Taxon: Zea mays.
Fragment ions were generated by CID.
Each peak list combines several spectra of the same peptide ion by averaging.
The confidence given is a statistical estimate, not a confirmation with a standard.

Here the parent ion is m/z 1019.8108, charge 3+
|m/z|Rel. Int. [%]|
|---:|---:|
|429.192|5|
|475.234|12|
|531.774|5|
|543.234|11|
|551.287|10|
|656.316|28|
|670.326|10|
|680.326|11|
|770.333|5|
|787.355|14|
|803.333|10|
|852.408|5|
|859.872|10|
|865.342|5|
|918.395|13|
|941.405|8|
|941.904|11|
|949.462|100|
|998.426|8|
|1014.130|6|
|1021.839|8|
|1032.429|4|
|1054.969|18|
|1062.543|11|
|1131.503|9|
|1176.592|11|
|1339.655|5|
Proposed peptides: {"DIAENIMMNVSEEELYNLPTAEYVNR": "almost certain, 99%"}
PTMs: none
Monoisotopic mass: 3056.4107 Da
Order taken from the database: D1-E4, S11-L15, T20-A21, Y23-R26
Fragment ions: 949.462: y8; 656.316: b6; 787.355: b7; 918.395: b8; 475.234: y8++; 1062.543: y9; 1176.592: y10; 680.326: y5; 543.234: b5; 551.287: y4; 670.326: y11++; 1131.503: b10; 1014.130: prec-NH3+++; 852.408: y7; 770.333: b7-NH3; 1339.655: y11; 531.774: y9++; 429.192: b4; 1032.429: b9